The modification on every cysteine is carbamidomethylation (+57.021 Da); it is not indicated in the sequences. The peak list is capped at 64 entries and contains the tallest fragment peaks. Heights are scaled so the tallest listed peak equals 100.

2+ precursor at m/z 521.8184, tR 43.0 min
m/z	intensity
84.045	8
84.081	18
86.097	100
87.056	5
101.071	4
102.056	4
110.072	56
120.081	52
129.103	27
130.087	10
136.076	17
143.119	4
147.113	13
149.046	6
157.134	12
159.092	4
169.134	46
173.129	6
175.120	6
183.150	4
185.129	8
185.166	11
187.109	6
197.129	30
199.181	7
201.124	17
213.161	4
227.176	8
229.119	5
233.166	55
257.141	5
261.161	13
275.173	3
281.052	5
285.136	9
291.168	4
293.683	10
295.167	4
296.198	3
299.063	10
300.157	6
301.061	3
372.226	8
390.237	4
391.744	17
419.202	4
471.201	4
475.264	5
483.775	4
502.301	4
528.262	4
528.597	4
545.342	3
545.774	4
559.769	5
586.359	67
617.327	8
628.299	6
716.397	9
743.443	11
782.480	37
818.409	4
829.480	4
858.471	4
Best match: FLPVPVVSGK
ID confidence: secure
Chemical formula: C51H83N11O12
Error: -0.0 ppm
Bonds covered: 5 of 9
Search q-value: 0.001
Observed mass: 1041.622 Da
Order not fixed by the main ion series: F1-L2, P3-V4, P5-V6, S8-G9
Labelled peaks: 84.081 imm. K-17, 86.097 imm. L/I, 120.081 imm. F, 129.103 y1-18, 130.087 y1-17, 147.113 y1, 169.134 internal PV-28, 187.109 y2-17, 197.129 internal PV, 233.166 a2, 261.161 b2, 291.168 y3, 293.683 y6(2+), 296.198 internal VPV, 372.226 y4-18, 390.237 y4, 391.744 y8(2+), 586.359 y6, 782.480 y8

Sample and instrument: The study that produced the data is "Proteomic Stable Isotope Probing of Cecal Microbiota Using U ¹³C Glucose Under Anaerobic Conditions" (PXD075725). Sample conditions: organism: mouse cecal microbiota; treatment: 100% U-13C glucose labelling; medium: deoxygenated M9 medium with 0.3 g/L sodium thioglycolate; setting: anaerobic incubation. The protease used was trypsin. The fragmentation method was HCD, and the measurements were made on Orbitrap Fusion Lumos.